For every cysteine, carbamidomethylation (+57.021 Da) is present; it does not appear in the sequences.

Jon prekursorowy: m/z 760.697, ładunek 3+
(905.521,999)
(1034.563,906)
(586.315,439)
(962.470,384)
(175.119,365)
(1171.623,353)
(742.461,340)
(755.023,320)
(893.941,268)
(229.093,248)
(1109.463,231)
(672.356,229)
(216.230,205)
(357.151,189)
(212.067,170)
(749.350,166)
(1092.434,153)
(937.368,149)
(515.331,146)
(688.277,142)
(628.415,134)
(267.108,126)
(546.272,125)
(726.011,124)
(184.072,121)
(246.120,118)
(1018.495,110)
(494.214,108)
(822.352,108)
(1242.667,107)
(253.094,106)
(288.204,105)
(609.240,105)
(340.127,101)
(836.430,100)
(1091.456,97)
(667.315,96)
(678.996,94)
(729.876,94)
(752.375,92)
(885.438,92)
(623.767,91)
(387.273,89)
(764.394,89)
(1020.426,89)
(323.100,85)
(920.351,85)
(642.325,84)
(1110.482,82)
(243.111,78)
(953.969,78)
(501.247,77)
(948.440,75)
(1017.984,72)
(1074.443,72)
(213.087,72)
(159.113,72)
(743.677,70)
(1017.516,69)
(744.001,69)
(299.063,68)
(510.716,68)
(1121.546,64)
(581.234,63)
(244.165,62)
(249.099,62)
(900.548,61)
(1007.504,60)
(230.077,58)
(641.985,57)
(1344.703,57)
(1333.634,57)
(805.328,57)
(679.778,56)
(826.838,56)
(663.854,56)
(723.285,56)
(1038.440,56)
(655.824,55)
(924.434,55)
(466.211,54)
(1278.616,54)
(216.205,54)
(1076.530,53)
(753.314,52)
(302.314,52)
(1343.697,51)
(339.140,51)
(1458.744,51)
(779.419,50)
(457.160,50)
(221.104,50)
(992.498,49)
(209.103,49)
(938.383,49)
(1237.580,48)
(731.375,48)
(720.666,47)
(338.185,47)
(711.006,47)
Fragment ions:
- 175.12: y1
- 288.20: y2
- 387.27: y3
- 515.33: y4
- 628.42: y5
- 742.46: y6
- 905.52: y7
- 1034.56: y8
- 1171.62: y9
- 586.32: y9++
- 1242.67: y10
- 1343.70: y11
- 672.36: y11++
- 1458.74: y12
- 729.88: y12++
- 779.42: y13++
- 836.43: y14++
- 893.94: y15++
- 962.47: y16++
- 641.99: y16+++
- 229.09: b2
- 357.15: b3
- 494.21: b4
- 609.24: b5
- 723.29: b6
- 822.35: b7
- 937.37: b8
- 1038.44: b9
- 1109.46: b10
- 623.77: b11++
- 688.28: b12++
- 826.84: b14++
- 663.85: y11-NH3++
- 885.44: y15-NH3++
- 953.97: y16-NH3++
- 1017.98: y17-NH3++
- 212.07: b2-NH3
- 339.14: b3-H2O
- 340.13: b3-NH3
- 805.33: b7-NH3
- 920.35: b8-NH3
- 1020.43: b9-H2O
- 510.72: b9-H2O++
- 1091.46: b10-H2O
- 1092.43: b10-NH3
- 679.78: b12-NH3++
- 755.02: precursor-NH3+++
- 209.10: internal AH
- 230.08: internal DN
- 243.11: internal NQ
- 249.10: internal HE-H2O
- 253.09: internal HD
- 267.11: internal HE
- 642.33: y16+++ iso1
- 1344.70: y11 iso1
Sequence: NNQHDNVDTAHEYNLQVLR, probability 99%
Protein: Coiled-coil protein/Viral A-type inclusion protein repeat protein (QR46_4310, A0A132NNV1); Position in protein: 1084-1102; Species: Giardia duodenalis

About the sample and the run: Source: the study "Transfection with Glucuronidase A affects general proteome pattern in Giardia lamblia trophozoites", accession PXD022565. Derived from Giardia duodenalis assemblage B. Sample conditions: strain: WBC6; material: trophozoites; genotype: wild type (untransfected); medium: modified TYI-S-33. Digestion enzyme: trypsin. The peptide ions were fragmented by HCD; the mass spectrometer was Q Exactive HF.